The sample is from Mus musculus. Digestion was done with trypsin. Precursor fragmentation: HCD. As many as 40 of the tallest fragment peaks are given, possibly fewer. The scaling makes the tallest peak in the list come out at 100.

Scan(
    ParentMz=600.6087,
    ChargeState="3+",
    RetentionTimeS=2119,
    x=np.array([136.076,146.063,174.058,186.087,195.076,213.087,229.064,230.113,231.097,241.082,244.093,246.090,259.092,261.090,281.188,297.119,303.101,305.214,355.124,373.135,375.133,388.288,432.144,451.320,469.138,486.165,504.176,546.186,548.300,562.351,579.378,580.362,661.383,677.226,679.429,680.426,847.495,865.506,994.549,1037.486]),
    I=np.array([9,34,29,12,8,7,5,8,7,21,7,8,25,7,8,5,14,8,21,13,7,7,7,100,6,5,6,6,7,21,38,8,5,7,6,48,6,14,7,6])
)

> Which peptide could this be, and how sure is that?
[+42.0106]-MEENMEEGQTQK[+304.2071]
Conf.: confident, 99%

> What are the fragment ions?
mz,ion
146.063,a1
174.058,b1
186.087,internal-GQ
230.113,internal-QT
231.097,internal-EE-CO
241.082,internal-EE-H2O
244.093,internal-EN
246.090,internal-NM
259.092,internal-EE
261.090,internal-ME
303.101,b2
305.214,whole tag
355.124,internal-EEN-H2O
373.135,internal-EEN
375.133,internal-ENM
432.144,b3
451.320,y1
504.176,internal-EENM
546.186,b4
562.351,y2-NH3
579.378,y2
677.226,b5
680.426,y3
847.495,y5-H2O
865.506,y5
994.549,y6

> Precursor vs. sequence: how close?
By calculation the m/z is 600.6085, which means an error of +0.3 ppm.

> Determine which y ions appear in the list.
y1, y2, y3, y5 and y6.

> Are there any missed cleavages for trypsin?
Zero missed sites.

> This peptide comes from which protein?
Neuronal membrane glycoprotein M6-a (Gpm6a, P35802), residues 1 to 12.